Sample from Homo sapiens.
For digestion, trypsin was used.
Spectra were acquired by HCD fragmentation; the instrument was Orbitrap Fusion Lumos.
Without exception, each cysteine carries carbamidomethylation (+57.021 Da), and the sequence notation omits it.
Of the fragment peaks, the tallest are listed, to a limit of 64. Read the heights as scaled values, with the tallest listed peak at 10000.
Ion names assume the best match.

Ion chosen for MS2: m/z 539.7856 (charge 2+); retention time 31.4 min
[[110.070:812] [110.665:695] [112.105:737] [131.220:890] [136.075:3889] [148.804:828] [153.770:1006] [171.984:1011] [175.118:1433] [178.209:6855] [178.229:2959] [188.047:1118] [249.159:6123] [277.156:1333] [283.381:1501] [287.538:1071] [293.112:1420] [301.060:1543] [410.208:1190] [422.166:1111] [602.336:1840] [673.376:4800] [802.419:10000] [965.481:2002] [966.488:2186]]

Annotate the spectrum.
* 175.118 = y1+ +R
* 602.336 = y4+ +NAK[GG]
* 673.376 = y5+ +A
* 802.419 = y6+ +E
* 965.481 = y7+ +Y
* 277.156 = b2+ +IY
* 249.159 = a2+
* 293.112 = YE internal
* 136.075 = imm. Y
* 966.488 = y7+ isotope

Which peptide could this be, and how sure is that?
IYEANAK[GG]R
Match confidence: almost certain, 99%

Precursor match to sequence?
Error -0.1 ppm vs. calculated m/z 539.7856.

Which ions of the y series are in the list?
y1, y4, y5, y6 and y7.

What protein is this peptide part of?
Serine/threonine-protein kinase VRK1 (VRK1, Q99986), residues 141 to 148.

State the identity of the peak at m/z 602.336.
Peak m/z 602.336 -> y4+: the last 4 residues (NAKR), charge 1+.